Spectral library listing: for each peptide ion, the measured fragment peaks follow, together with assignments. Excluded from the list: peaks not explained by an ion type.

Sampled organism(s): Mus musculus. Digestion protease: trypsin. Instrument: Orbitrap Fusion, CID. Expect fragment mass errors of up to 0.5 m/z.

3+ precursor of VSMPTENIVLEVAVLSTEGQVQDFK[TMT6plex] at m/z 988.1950
376.42, 64 [y1] / 377.37, 12 [y1 isotope] / 523.39, 47 [y2] / 638.40, 51 [y3] / 692.64, 34 [b13++]
741.03, 18 [y11++] / 741.94, 30 [b14++] / 749.31, 15 [y4-NH3] / 766.41, 100 [y4] / 767.42, 38 [y4 isotope]
798.44, 20 [b15++] / 825.87, 13 [y13++] / 865.54, 31 [y5] / 875.98, 17 [y14++] / 883.46, 13 [b17-H2O++]
954.37, 12 [b9-NH3] / 976.44, 32 [b19-H2O++ or y6-NH3] / 1050.50, 60 [y7] / 1051.44, 30 [y7 isotope] / 1067.62, 15 [b10-NH3]
1084.45, 13 [b10] / 1099.40, 100 [b21++] / 1213.47, 14 [b11] / 1294.25, 44 [b24++] / 1323.70, 13 [y22++]
1482.63, 22 [b14] / 1483.67, 16 [b14 isotope]
Reliability: very strong, 99%